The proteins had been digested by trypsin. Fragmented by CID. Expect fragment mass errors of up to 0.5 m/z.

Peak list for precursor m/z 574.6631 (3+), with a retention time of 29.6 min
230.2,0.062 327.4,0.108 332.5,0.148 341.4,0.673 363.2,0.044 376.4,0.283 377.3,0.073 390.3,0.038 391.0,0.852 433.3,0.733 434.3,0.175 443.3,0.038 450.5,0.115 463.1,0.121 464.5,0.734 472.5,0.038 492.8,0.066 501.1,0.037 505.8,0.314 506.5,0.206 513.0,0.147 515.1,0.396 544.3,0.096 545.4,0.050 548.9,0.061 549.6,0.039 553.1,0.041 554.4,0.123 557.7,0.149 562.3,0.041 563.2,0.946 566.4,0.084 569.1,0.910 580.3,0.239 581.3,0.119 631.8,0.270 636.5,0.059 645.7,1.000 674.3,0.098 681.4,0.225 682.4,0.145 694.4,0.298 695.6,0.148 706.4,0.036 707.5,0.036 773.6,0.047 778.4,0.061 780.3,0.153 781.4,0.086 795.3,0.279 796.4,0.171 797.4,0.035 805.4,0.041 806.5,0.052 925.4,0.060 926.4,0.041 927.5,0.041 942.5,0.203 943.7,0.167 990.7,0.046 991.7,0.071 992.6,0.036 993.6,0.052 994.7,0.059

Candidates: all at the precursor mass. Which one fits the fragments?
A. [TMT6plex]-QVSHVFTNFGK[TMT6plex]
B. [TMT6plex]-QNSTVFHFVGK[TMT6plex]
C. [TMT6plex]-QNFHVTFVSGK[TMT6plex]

A, which is [TMT6plex]-QVSHVFTNFGK[TMT6plex]. How many b and y ions does each candidate match? 17 for A, 6 for B and 7 for C.

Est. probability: 99%
Marked peaks: y1 (376.4); y2 (433.3); y3 (580.3); y4 (694.4); y5 (795.3); y6 (942.5); b3 (544.3); b4 (681.4); b4^2 (341.4); b5 (780.3); b5^2 (391.0); b6^2 (464.5); b7^2 (515.1); b9^2 (645.7); y5-NH3 (778.4); b7-H2O^2 (505.8); y1+i (377.3); y2+i (434.3); y3+i (581.3); y4+i (695.6); b5+i (781.4); y5+i (796.4)